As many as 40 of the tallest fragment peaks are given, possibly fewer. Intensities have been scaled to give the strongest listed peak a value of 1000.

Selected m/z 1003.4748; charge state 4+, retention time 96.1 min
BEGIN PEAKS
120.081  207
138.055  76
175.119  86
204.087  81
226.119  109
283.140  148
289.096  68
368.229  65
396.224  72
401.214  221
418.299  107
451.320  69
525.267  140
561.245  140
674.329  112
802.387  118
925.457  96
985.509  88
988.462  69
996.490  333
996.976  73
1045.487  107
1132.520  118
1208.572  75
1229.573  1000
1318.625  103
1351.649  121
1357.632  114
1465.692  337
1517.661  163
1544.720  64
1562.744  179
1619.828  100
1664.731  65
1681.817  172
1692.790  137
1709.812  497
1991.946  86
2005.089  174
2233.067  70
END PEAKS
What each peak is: 175.119 y1, 401.214 y3, 561.245 y4, 674.329 y5, 802.387 y6, 988.462 y7, 1045.487 y8, 1132.520 y9, 1229.573 y10, 1357.632 y11, 1517.661 y12, 1664.731 y13, 1351.649 b8, 1465.692 b9, 1562.744 b10, 1709.812 b11, 1991.946 b14, 1544.720 b10-H2O, 1692.790 b11-NH3, 1318.625 b19-H2O++, 1681.817 a11, 226.119 int. PQ, 283.140 int. PQG, 289.096 int. C[Carbamidomethyl]Q, 396.224 int. PQGI, 525.267 int. PQGIE, 120.081 immonium F
Ranking: {"FPEK[TMTpro]DWEDNPFPQGIELFC[Carbamidomethyl]QPSGWQLC[Carbamidomethyl]PER": "99%"}
Matched intensity: 77%
Backbone bonds with an ion: 17 of 29
Source protein: SET binding factor 1 (Sbf1, M0RAP5)
Species: Rattus norvegicus
Order taken from the database: F1-D8, P12-G14, I15-L17, P28-E29

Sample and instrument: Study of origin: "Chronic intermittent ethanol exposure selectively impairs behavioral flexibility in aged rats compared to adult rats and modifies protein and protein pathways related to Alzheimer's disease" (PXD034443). Material from Rattus norvegicus was analysed. Experimental condition: material: hippocampus; time: young adult (8 weeks old at start); tmt mix: ethanol gavage and water gavage rats; fraction: 23. Protein cleavage by trypsin. MS used: Q Exactive HF.